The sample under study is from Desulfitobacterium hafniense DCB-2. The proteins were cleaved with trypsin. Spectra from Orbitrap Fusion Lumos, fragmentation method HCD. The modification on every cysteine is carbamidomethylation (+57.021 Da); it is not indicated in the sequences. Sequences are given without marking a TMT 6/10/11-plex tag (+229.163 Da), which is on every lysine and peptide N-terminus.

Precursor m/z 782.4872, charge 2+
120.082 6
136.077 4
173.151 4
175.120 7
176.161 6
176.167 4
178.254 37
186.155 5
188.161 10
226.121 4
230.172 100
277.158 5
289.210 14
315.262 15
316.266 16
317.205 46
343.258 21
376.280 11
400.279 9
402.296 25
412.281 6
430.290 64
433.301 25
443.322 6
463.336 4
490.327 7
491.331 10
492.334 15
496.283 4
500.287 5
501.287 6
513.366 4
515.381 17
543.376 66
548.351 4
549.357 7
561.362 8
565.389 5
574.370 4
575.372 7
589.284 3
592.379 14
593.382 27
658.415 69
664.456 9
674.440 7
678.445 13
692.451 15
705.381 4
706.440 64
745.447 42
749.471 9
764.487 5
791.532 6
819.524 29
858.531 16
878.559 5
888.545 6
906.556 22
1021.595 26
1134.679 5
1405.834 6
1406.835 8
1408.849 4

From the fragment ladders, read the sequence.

Precursor neutral mass is 1562.960 Da (m/z 782.4872, charge state 2+).

Stepping through the y ions from the C-terminus, beginning from water plus a proton (19.018):
y1 376.280: +357.262 = K(+229.16)
y2 433.301: +57.021 = G
y3 561.362: +128.061 = Q
y4 658.415: +97.053 = P
y5 745.447: +87.032 = S
y6 858.531: +113.084 = L/I
y7 1021.595: +163.064 = Y
y8 1134.679: +113.084 = L/I
Mass difference, last y ion to MH+: 429.29 = perhaps L/I + S, or T + V, after taking off the terminal +229.16 (order unknown)

b ions: N-terminus first, starting mass one proton (1.007):
b1 317.205: +316.198 = S with the terminal +229.16
b2 430.290: +113.085 = L/I
b3 543.376: +113.086 = L/I
b4 706.440: +163.064 = Y
b5 819.524: +113.084 = L/I
b6 906.556: +87.032 = S

Assigned peptide SLIYLSPQGK, theoretical mass 1562.944 Da. These steps cannot tell L from I.

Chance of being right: 99%
Annotated peaks: imm. Y at 136.077; int. PQ at 226.121; cleaved tag at 230.172; int. IY at 277.158; a1 at 289.210; b1 at 317.205; y1 at 376.280; a2 at 402.296; b2-H2O at 412.281; b2 at 430.290; y2 at 433.301; a3 at 515.381; b3 at 543.376; y3 at 561.362; y4 at 658.415; a4 at 678.445; b4 at 706.440; y5 at 745.447; a5 at 791.532; b5 at 819.524; y6 at 858.531; a6 at 878.559; b6-H2O at 888.545; b6 at 906.556; y7 at 1021.595; y8 at 1134.679